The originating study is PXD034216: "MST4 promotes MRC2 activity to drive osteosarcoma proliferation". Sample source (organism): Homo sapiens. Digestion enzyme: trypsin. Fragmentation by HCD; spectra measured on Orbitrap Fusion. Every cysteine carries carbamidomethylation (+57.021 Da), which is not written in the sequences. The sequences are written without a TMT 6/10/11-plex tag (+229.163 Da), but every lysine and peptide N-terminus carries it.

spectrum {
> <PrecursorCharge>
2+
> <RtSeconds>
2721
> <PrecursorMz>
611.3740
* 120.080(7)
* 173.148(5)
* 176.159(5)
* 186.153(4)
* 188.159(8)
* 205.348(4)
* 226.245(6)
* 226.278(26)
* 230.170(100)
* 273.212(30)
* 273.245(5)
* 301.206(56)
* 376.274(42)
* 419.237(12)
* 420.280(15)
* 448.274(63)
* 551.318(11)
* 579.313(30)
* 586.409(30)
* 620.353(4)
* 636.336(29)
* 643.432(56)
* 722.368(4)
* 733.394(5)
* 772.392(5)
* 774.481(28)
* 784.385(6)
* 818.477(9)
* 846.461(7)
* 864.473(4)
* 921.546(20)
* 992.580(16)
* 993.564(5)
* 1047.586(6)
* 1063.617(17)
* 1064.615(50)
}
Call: AFMGPLK 0.99
Molecular formula: C52[13C]8H98N10[15N]2O12S | Intensity explained: 68% | Bond coverage: 6 of 6 | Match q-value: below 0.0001 | Source protein: Large ribosomal subunit protein uL3 (RPL3, P39023) | Protein's organism: Homo sapiens | Precursor neutral mass: 1220.733 Da
Peaks accounted for:
- 120.080: imm. F
- 230.170: tag ion
- 273.212: a1
- 301.206: b1
- 376.274: y1
- 420.280: a2
- 448.274: b2
- 551.318: a3
- 579.313: b3
- 586.409: y3
- 636.336: b4
- 643.432: y4
- 733.394: b5
- 921.546: y6